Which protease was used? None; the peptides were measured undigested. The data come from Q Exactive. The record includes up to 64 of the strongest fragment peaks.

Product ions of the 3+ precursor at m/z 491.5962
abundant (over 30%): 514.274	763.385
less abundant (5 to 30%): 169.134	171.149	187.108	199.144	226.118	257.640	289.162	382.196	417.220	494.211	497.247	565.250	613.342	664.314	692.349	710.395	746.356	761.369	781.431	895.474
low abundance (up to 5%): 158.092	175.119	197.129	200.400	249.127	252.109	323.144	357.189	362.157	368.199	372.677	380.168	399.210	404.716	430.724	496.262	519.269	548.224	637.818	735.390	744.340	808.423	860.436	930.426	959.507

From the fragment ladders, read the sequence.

The precursor appears at m/z 491.5962 with charge 3+; its neutral mass is 1471.767 Da.

y series | from C-terminus | start H2O + H+ (19.018):
y1 175.119: +156.101 = R
y(n) 289.162: +114.043 = perhaps N, or G + G
y(n) 417.220: +128.058 = Q
y(n) 514.274: +97.054 = P
y(n) 613.342: +99.068 = V
y(n) 710.395: +97.053 = P
y(n) 781.431: +71.036 = A
y(n) 895.474: +114.043 = N
MH+ - last y ion: 577.30 = unidentified residues

b ions, from the N-terminus, starting at a proton (1.007):
b2 199.144: +198.137 = perhaps V + V
b(n) 692.349: +493.205 = unidentified residues
b(n) 763.385: +71.036 = A
b(n) 860.436: +97.051 = P
b(n) 959.507: +99.071 = V

Given the precursor mass, the b ion at 199.144 and the y ion at 895.474 break bonds that are 379.16 apart: unidentified residues

These steps get as far as <198.137><379.16>NAPVPQ<114.043>R, leaving the gaps open.

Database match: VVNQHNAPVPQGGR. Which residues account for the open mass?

198.137 = VV (calculated 198.137)
379.16 = NQH (calculated 379.160)
114.043 = GG (calculated 114.043)
Its calculated mass is 1471.764 Da, and the precursor gives 1471.767.

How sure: confident, 99%
What each peak is: y1-NH3 = 158.092 | PV-CO internal = 169.134 | a2 = 171.149 | y1 = 175.119 | PV internal = 197.129 | b2 = 199.144 | PQ internal = 226.118 | y5-NH3²⁺ = 249.127 | HN internal = 252.109 | y5²⁺ = 257.640 | y3 = 289.162 | HNA internal = 323.144 | NQH internal = 380.168 | b7²⁺ = 382.196 | y4-H2O = 399.210 | y4 = 417.220 | b8²⁺ = 430.724 | NQHN internal = 494.211 | y5-NH3 = 497.247 | y5 = 514.274 | y6 = 613.342 | y12²⁺ = 637.818 | b6 = 692.349 | y7 = 710.395 | a7 = 735.390 | b7-NH3 = 746.356 | b7 = 763.385 | y8 = 781.431 | b8 = 860.436 | y9 = 895.474 | b9 = 959.507